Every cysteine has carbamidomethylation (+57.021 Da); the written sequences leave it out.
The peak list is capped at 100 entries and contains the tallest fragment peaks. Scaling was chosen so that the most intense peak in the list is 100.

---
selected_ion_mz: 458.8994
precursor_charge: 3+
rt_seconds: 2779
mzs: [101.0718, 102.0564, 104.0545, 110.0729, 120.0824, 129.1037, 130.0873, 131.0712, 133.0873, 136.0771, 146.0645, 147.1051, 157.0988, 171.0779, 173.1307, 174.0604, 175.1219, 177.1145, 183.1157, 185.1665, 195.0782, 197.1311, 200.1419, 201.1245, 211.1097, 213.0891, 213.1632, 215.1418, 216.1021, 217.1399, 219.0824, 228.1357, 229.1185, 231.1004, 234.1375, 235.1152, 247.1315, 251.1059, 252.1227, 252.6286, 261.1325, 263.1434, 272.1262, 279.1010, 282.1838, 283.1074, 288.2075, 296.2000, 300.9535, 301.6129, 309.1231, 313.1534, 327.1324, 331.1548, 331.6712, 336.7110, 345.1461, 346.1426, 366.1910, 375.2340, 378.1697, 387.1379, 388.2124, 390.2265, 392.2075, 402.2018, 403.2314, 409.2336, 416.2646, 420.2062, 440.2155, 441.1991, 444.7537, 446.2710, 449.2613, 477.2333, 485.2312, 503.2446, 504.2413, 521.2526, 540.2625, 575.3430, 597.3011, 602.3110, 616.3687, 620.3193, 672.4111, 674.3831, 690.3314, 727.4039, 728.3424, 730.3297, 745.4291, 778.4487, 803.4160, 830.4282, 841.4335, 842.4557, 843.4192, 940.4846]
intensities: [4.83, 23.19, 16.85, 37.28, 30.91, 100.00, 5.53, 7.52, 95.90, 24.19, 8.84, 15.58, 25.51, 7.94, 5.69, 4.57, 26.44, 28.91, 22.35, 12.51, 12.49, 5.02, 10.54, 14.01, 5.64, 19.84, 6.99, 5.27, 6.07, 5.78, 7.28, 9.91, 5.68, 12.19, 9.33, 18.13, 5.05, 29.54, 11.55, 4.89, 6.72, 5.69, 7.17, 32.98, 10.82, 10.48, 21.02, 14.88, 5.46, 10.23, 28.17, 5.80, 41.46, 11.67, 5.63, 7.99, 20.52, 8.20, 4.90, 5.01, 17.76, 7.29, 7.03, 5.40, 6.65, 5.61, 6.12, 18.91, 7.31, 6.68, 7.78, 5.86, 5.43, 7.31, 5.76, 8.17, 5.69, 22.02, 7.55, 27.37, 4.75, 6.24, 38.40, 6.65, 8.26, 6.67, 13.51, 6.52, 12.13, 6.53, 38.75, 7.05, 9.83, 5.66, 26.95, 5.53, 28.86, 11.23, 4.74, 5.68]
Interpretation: GVDYVIMGMPHR 99%
Modifications: none
Chemical formula: C60H95N17O16S2
Matched intensity: 28%
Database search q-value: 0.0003
From protein: 2-oxoglutarate dehydrogenase complex component E1 (OGDH, Q02218)
Protein's organism: Homo sapiens
Measured neutral mass: 1373.676 Da
Cleavage: one end was not made by the enzyme
Fragment assignments: 104.0545 imm(M), 110.0729 imm(H), 129.1037 a2, 136.0771 imm(Y), 157.0988 b2, 175.1219 y1, 272.1262 b3, 378.1697 internal-VDY, 392.2075 y3-NH3, 409.2336 y3, 597.3011 y5, 728.3424 y6, 841.4335 y7, 940.4846 y8

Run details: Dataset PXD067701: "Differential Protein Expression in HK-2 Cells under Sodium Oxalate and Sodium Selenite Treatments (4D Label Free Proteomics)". The sample comes from Homo sapiens. The sample: strain: HK-2; material: cells. Peptides were produced with trypsin as the protease. Acquisition: HCD on Q Exactive.